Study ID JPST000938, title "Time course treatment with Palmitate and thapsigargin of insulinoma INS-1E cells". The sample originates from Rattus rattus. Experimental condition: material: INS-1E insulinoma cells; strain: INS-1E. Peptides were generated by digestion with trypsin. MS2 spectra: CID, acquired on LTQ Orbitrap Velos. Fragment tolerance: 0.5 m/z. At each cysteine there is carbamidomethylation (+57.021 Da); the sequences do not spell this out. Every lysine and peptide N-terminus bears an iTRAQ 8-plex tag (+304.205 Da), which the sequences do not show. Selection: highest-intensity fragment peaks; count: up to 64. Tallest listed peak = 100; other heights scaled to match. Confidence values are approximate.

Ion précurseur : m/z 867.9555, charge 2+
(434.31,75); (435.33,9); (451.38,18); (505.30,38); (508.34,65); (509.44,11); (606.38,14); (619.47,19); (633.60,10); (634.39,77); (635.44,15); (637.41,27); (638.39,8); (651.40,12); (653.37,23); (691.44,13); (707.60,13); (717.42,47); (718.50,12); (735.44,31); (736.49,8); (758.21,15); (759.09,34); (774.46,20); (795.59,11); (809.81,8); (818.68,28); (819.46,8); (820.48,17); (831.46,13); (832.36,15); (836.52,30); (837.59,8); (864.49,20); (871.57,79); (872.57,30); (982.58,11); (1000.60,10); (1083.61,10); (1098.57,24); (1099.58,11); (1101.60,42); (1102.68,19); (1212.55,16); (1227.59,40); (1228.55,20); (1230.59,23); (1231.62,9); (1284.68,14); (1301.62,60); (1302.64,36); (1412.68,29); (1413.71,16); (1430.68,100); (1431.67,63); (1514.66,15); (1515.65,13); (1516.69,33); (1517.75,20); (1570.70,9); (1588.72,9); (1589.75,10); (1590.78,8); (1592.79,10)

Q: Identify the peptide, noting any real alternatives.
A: {"EAETEPHEGK": "very strong, 99%"}

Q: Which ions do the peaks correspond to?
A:
b1 434.31
b1+i 435.33
y1 451.38
b2 505.30
y2 508.34
y2+i 509.44
a3 606.38
y3-H2O 619.47
b3 634.39
b3+i 635.44
y3 637.41
y3+i 638.39
y9²⁺ 651.40
b4-H2O 717.42
b4-H2O+i 718.50
b4 735.44
b4+i 736.49
y4 774.46
b5 864.49
y5 871.57
y5+i 872.57
y6-H2O 982.58
y6 1000.60
y7-H2O 1083.61
b7 1098.57
b7+i 1099.58
y7 1101.60
y7+i 1102.68
b8 1227.59
b8+i 1228.55
y8 1230.59
y8+i 1231.62
b9 or y9-NH3 1284.68
y9 1301.62
y9+i 1302.64